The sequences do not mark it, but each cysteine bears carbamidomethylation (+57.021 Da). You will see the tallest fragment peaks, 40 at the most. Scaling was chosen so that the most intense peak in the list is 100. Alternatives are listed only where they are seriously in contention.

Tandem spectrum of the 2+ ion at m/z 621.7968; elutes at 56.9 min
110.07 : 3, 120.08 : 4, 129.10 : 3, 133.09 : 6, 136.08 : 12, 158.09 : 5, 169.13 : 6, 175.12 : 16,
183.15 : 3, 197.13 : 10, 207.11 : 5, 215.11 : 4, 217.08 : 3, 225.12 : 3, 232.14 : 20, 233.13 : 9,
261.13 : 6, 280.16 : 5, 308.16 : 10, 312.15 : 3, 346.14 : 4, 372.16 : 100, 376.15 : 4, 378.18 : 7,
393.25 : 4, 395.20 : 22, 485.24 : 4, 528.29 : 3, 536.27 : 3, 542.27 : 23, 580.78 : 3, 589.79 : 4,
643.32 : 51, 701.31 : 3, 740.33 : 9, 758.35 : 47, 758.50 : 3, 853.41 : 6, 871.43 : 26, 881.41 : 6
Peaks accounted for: b3+ 372.16, y5+ 643.32, y6+ 758.35, y7+ 871.43, y4+ 542.27, y3+ 395.20, y2+ 232.14, y1+ 175.12, Imm-Y 136.08, a2+ 197.13, b3-CH4SO+ 308.16, y6-H2O+ 740.33, internal IM[Oxidation]-CO 233.13, y3-NH3+ 378.18, internal IM[Oxidation] 261.13, y7-H2O+ 853.41, y1-NH3+ 158.09, b2-H2O+ 207.11, y2-NH3+ 215.11, precursor-CH4SO++ 589.79, b4+ 485.24, Imm-F 120.08, internal M[Oxidation]LD 376.15, b5-CH4SO+ 536.27, b2+ 225.12, internal DT 217.08, b6+ 701.31
Candidate sequences:
- [Gln->pyro-Glu]-QIM[Oxidation]LDTFYGR: 99%
Chemical formula: C56H83N13O17S
Calculated monoisotopic mass: 1241.5751 Da
Matched intensity: 89%
Bond coverage: 8 of 9
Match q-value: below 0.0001

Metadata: The protein sample was treated with trypsin for digestion. Acquired on Q Exactive with HCD.